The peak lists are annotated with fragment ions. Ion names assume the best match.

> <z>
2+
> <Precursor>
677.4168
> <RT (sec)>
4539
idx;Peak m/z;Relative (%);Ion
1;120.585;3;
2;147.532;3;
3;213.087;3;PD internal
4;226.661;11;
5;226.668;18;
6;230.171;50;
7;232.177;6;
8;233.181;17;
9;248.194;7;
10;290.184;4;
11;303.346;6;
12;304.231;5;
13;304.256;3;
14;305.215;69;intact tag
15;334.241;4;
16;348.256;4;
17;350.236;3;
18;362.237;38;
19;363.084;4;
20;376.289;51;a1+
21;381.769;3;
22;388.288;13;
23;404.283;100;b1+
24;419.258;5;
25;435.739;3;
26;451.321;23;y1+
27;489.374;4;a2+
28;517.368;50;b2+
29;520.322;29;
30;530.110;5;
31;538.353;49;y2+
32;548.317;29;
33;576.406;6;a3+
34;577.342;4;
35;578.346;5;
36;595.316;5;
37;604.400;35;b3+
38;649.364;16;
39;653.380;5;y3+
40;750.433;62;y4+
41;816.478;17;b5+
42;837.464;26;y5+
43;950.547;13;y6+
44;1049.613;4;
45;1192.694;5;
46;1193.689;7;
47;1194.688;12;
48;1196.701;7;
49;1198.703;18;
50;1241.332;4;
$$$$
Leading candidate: (+304.21)-VLSPDSK(+304.21)
Match probability: 99%
Alternatives: none close
Monoisotopic mass: 1352.8161 Da; Source protein: 3-phosphoinositide-dependent protein kinase 1 (Pdpk1, O55173); Species: Rattus norvegicus; Precursor neutral mass: 1352.819 Da; Order not shown by the fragments: none

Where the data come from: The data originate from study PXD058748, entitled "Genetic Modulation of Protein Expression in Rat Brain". organism=Rattus norvegicus. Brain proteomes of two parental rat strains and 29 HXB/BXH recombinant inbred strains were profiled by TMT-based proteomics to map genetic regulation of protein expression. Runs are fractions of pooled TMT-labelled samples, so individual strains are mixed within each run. Sample conditions: material: whole brain. Cleaved with trypsin. Spectra were acquired by HCD fragmentation; the instrument was Orbitrap Fusion.